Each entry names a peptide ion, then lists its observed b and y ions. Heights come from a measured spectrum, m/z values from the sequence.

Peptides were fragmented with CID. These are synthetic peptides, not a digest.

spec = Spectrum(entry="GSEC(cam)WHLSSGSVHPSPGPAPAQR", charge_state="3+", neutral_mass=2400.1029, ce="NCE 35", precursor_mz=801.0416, masses=np.array([397.219, 471.267, 489.262, 557.791, 620.213, 639.357, 644.275, 650.841, 679.352, 696.379, 712.804, 722.868, 757.272, 761.331, 766.384, 793.432, 822.926, 870.356, 880.464, 891.456, 957.388, 965.929, 977.516, 984.495, 1044.420, 1049.974, 1101.442, 1114.575, 1287.542, 1424.601]), heights=np.array([176, 118, 118, 59, 59, 176, 118, 176, 118, 118, 764, 235, 411, 176, 646, 411, 235, 235, 118, 529, 118, 118, 999, 176, 118, 59, 59, 176, 118, 118]), label=["y8(2+)", "y4", "y10(2+)", "y11(2+)", "b5", "y6", "b12(2+)", "y13(2+)", "y14(2+)", "y7", "b13(2+)", "y15(2+)", "b6", "b14(2+)", "y16(2+)", "y8", "y17(2+)", "b7", "y9", "y18(2+)", "b8", "b19(2+)", "y10", "y19(2+)", "b9", "b21(2+)", "b10", "y11", "b12", "b13"])

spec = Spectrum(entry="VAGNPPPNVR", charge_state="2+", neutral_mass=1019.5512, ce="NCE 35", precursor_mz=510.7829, masses=np.array([171.113, 228.134, 291.672, 340.198, 342.177, 388.230, 397.219, 425.730, 439.230, 461.249, 485.283, 582.336, 679.389, 793.432, 850.453]), heights=np.array([60, 20, 10, 430, 450, 10, 50, 70, 30, 40, 20, 130, 999, 10, 50]), label=["b2", "b3", "y5(2+)", "y6(2+)", "b4", "y3", "y7(2+)", "y8(2+)", "b5", "y9(2+)", "y4", "y5", "y6", "y7", "y8"])

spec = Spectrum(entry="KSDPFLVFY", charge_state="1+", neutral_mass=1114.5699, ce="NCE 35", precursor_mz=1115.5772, masses=np.array([329.150, 331.161, 428.218, 541.302, 575.282, 688.366, 785.423, 787.435, 900.450, 934.503]), heights=np.array([10, 30, 10, 10, 70, 240, 450, 999, 10, 769]), label=["y2", "b3", "y3", "y4", "b5", "b6", "y6", "b7", "y7", "b8"])

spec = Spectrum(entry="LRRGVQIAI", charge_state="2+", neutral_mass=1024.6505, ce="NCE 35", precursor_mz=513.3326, masses=np.array([203.139, 291.695, 355.725, 412.267, 426.294, 447.785, 456.791, 756.473]), heights=np.array([30, 20, 110, 90, 30, 110, 999, 20]), label=["y2", "b5(2+)", "b6(2+)", "b7(2+)", "b3", "b8(2+)", "y8(2+)", "y7"])

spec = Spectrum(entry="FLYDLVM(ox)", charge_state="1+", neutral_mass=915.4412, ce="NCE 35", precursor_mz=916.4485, masses=np.array([265.122, 378.206, 424.223, 493.233, 539.250, 652.334, 656.296, 751.403]), heights=np.array([20, 30, 20, 140, 140, 410, 140, 999]), label=["y2", "y3", "b3", "y4", "b4", "b5", "y5", "b6"])

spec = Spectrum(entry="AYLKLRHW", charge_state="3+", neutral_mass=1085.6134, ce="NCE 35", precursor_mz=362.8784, masses=np.array([205.097, 235.108, 249.632, 306.174, 342.156, 348.192, 370.222, 426.764, 441.769, 508.295, 611.341]), heights=np.array([60, 80, 20, 30, 40, 430, 40, 999, 230, 350, 30]), label=["y1", "b2", "y3(2+)", "y4(2+)", "y2", "b3", "y5(2+)", "y6(2+)", "b7(2+)", "y7(2+)", "y4"])

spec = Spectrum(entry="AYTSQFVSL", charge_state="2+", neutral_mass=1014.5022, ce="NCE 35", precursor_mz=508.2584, masses=np.array([219.134, 235.108, 318.202, 336.155, 423.187, 465.271, 551.246, 680.361, 698.314, 781.409, 797.383, 884.415]), heights=np.array([620, 34, 138, 69, 103, 861, 827, 103, 172, 69, 999, 310]), label=["y2", "b2", "y3", "b3", "b4", "y4", "b5", "y6", "b6", "y7", "b7", "b8"])

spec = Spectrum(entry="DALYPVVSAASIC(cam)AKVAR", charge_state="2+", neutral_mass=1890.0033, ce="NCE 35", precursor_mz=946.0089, masses=np.array([300.155, 345.224, 463.219, 473.319, 544.357, 560.271, 567.308, 616.843, 659.340, 704.387, 714.903, 758.408, 773.900, 796.435, 817.471, 845.440, 852.977, 858.953, 888.495, 904.503, 916.477, 975.540, 987.515, 1046.578, 1074.547, 1133.609, 1232.678, 1331.746, 1428.799, 1546.793, 1591.862, 1645.862, 1716.899]), heights=np.array([70, 20, 40, 20, 40, 20, 20, 60, 30, 140, 999, 50, 30, 370, 90, 20, 90, 20, 220, 240, 40, 260, 30, 180, 10, 539, 200, 50, 739, 20, 20, 20, 10]), label=["b3", "y3", "b4", "y4", "y5", "b5", "y11(2+)", "y12(2+)", "b6", "y6", "y14(2+)", "b7", "b15(2+)", "y15(2+)", "y7", "b8", "y16(2+)", "b17(2+)", "y17(2+)", "y8", "b9", "y9", "b10", "y10", "b11", "y11", "y12", "y13", "y14", "b15", "y15", "b16", "b17"])

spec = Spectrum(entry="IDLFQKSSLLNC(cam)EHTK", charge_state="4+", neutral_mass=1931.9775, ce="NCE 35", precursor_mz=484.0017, masses=np.array([229.118, 248.160, 342.202, 385.219, 394.671, 416.732, 451.213, 460.248, 507.755, 514.262, 516.790, 531.268, 551.271, 562.615, 568.963, 573.332, 594.788, 596.298, 607.305, 617.329, 658.835, 674.293, 722.864, 788.336, 796.398, 901.420, 919.488]), heights=np.array([80, 10, 20, 20, 30, 20, 60, 10, 30, 20, 10, 140, 50, 60, 809, 20, 40, 20, 999, 20, 30, 30, 50, 60, 60, 10, 10]), label=["b2", "y2", "b3", "y3", "y6(2+)", "b7(2+)", "y7(2+)", "b8(2+)", "y8(2+)", "y4", "b9(2+)", "y13(3+)", "y9(2+)", "b14(3+)", "y14(3+)", "b10(2+)", "y10(2+)", "b15(3+)", "y15(3+)", "b5", "y11(2+)", "y5", "y12(2+)", "y6", "y13(2+)", "y7", "b8"])

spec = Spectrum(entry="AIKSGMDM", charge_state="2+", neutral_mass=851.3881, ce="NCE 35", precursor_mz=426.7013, masses=np.array([150.058, 185.128, 265.085, 313.223, 352.176, 391.183, 396.126, 400.255, 457.277, 540.179, 588.317, 668.274, 703.344, 781.358]), heights=np.array([70, 220, 100, 40, 50, 40, 20, 20, 20, 200, 110, 999, 230, 10]), label=["y1", "b2", "y2", "b3", "b7(2+)", "y7(2+)", "y3", "b4", "b5", "y5", "b6", "y6", "b7", "y7"])

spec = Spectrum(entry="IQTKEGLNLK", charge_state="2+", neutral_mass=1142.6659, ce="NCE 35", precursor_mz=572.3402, masses=np.array([242.150, 329.182, 385.724, 401.245, 442.745, 451.769, 471.293, 487.324, 499.287, 515.798, 544.345, 600.335, 673.388, 770.441, 884.484, 902.531, 997.568, 1030.589]), heights=np.array([40, 10, 10, 10, 130, 509, 60, 40, 120, 160, 300, 70, 120, 10, 110, 120, 999, 20]), label=["b2", "b6(2+)", "b7(2+)", "y7(2+)", "b8(2+)", "y8(2+)", "b4", "y4", "b9(2+)", "y9(2+)", "y5", "b5", "y6", "b7", "b8", "y8", "b9", "y9"])

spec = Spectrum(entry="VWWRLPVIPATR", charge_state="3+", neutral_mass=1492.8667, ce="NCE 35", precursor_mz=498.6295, masses=np.array([222.632, 276.167, 279.174, 286.155, 347.204, 371.213, 377.235, 419.740, 444.257, 469.274, 511.827, 525.816, 557.341, 604.867, 656.409, 697.906, 741.419, 753.462, 937.541, 1050.625]), heights=np.array([200, 10, 40, 140, 40, 20, 40, 30, 609, 100, 110, 290, 60, 999, 10, 80, 30, 20, 100, 70]), label=["y4(2+)", "y2", "y5(2+)", "b2", "y3", "b5(2+)", "y7(2+)", "b6(2+)", "y4", "b7(2+)", "y9(2+)", "b8(2+)", "y5", "y10(2+)", "y6", "y11(2+)", "b5", "y7", "b7", "b8"])

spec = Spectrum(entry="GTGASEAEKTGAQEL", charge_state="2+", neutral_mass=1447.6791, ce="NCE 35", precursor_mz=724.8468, masses=np.array([261.145, 287.135, 374.167, 389.203, 416.196, 460.240, 466.720, 495.230, 503.210, 517.262, 530.749, 538.267, 574.247, 581.783, 594.778, 617.302, 618.309, 645.812, 659.299, 703.289, 746.404, 831.384, 875.447, 932.432, 946.484, 989.453, 1060.491, 1075.527, 1162.559, 1188.549, 1290.617]), heights=np.array([40, 40, 30, 80, 20, 40, 90, 20, 70, 60, 20, 100, 70, 40, 150, 60, 280, 160, 999, 190, 460, 270, 470, 230, 509, 150, 350, 180, 280, 410, 20]), label=["y2", "b4", "b5", "y3", "b9(2+)", "y4", "b10(2+)", "b11(2+)", "b6", "y5", "b12(2+)", "y10(2+)", "b7", "y11(2+)", "b13(2+)", "y12(2+)", "y6", "y13(2+)", "b14(2+)", "b8", "y7", "b9", "y8", "b10", "y9", "b11", "b12", "y10", "y11", "b13", "y13"])